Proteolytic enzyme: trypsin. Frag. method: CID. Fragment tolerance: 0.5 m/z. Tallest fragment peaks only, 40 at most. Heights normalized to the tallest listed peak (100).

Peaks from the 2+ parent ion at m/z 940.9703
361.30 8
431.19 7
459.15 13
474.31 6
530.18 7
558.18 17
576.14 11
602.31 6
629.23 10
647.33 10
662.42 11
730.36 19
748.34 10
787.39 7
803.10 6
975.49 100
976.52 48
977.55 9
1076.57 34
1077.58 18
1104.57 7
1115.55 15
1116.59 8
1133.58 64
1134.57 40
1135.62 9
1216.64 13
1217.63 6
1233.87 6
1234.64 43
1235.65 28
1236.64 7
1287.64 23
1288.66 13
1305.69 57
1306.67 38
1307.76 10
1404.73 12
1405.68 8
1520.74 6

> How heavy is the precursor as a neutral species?
The m/z less the proton mass (1.00728), all multiplied by 2, is 1879.926 Da.

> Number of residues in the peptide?
Peptide length = 18 residues.

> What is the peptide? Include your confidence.
EEAFVATGTPTDGMILTK (firm)

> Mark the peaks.
y9 at 975.49 | y11 at 1133.58 | y13 at 1305.69 | y9 iso1 at 976.52 | y12 at 1234.64 | y11 iso1 at 1134.57 | y13 iso1 at 1306.67 | y10 at 1076.57 | y12 iso1 at 1235.65 | y13-18 at 1287.64 | b7-18 at 730.36 | y10 iso1 at 1077.58 | b5-18 at 558.18 | y11-18 at 1115.55 | b4-18 at 459.15 | y12-18 at 1216.64 | y14 at 1404.73 | b5 at 576.14 | y6 at 662.42 | b6-18 at 629.23 | b6 at 647.33 | b7 at 748.34 | y3 at 361.30 | y14 iso1 at 1405.68 | b8-18 at 787.39 | b11 at 1104.57 | b15 at 1520.74 | y16-18^2+ at 803.10 | y4 at 474.31

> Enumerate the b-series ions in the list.
b5, b6, b7, b11 and b15.

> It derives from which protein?
30S ribosomal protein S1 (B9G79_12765, A0A1Z3NA98, Bdellovibrio bacteriovorus), residues 51 to 68.

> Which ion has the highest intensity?
mz=975.49; ion=y9; description=the last 9 residues (PTDGMILTK), charge 1+

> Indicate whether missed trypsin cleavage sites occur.
None.